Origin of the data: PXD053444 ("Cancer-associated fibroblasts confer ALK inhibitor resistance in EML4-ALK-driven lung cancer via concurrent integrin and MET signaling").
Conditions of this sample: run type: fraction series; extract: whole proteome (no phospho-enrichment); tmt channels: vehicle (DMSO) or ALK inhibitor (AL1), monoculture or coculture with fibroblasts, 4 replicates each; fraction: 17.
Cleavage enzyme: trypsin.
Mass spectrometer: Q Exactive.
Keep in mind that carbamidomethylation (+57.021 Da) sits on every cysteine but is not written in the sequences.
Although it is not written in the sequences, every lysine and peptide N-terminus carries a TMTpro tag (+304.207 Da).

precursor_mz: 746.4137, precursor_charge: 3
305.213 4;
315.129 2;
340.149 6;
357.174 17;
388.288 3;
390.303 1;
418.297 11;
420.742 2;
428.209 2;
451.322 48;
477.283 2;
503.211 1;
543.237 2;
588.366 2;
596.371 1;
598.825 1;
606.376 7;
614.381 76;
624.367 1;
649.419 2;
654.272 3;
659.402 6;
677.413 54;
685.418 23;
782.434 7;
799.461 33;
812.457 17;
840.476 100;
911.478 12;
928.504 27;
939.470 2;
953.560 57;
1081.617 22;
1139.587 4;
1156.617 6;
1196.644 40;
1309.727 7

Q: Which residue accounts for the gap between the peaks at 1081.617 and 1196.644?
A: A residue mass of 115.027, that of aspartate (D), matches the observed gap of 115.027.

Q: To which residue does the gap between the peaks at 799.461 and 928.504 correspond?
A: Between the peaks lies a gap of 129.043, matching glutamate (E), for which the residue mass is 129.043.

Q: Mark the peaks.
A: y(1) = 451.32, y(2) = 614.38, y(3) = 685.42, y(4) = 799.46, y(5) = 928.50, y(7) = 1156.62, b(1) = 418.30, b(3) = 606.38, b(4) = 677.41, b(5) = 840.48, b(6) = 953.56, b(7) = 1081.62, b(8) = 1196.64, b(9) = 1309.73, y(2)-H2O = 596.37, y(4)-NH3 = 782.43, y(5)-NH3 = 911.48, y(7)-NH3 = 1139.59, b(3)-H2O = 588.37, b(4)-H2O = 659.40, a(1) = 390.30, a(4) = 649.42, int(ENA) = 315.13, int(LQD) = 357.17, int(IENA) = 428.21, intact tag = 305.21

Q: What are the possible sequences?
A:
* ITSAYLQDIENAYK, almost certain

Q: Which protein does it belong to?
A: NADH dehydrogenase [ubiquinone] 1 alpha subcomplex subunit 10, mitochondrial (NDUFA10, O95299), residues 229 to 242.

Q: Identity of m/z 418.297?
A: Ion: b(1). m/z: 418.297. Corresponds to the first residue (I), charge 1+.

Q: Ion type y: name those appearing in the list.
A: y1, y2, y3, y4, y5 and y7.

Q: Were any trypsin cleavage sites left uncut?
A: No.